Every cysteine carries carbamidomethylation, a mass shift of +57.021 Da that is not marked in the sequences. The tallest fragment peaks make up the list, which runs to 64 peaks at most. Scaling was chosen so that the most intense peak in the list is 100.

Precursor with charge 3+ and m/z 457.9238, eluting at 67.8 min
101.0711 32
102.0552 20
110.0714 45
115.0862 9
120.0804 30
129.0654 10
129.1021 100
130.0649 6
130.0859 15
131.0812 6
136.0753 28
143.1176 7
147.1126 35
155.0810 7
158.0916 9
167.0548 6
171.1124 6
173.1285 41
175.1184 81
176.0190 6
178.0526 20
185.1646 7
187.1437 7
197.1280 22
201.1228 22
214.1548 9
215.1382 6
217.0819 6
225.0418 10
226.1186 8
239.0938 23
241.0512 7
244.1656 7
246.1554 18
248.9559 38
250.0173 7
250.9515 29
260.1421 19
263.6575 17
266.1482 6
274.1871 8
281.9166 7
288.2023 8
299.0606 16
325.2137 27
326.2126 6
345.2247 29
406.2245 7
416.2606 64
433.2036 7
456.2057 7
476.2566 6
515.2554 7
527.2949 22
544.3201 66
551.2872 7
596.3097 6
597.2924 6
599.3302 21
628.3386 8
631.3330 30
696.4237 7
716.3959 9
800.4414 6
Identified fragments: y1 at 175.1184 | y5 at 544.3201 | y4 at 416.2606 | a1 at 101.0711 | y3 at 345.2247 | y5-NH3 at 527.2949 | b11²⁺ at 599.3302 | immonium E at 102.0552 | a2 at 214.1548 | y1-NH3 at 158.0916 | y2 at 274.1871 | b5-H2O at 596.3097 | b5-NH3 at 597.2924
Matches:
- QIKDETLQAAVR | very likely
Mods: none
Chemical formula: C58H102N18O20
Precursor mass error: -1.6 ppm
Protein: Calcium-independent phospholipase A2-gamma (PNPLA8, Q9NP80)
Residues: 414-425
Protein's organism: Homo sapiens

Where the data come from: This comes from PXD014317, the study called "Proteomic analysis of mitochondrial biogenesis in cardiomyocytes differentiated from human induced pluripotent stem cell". The study covers Homo sapiens and Mus musculus. Digestion of the proteins employed trypsin. Instrument | Q Exactive.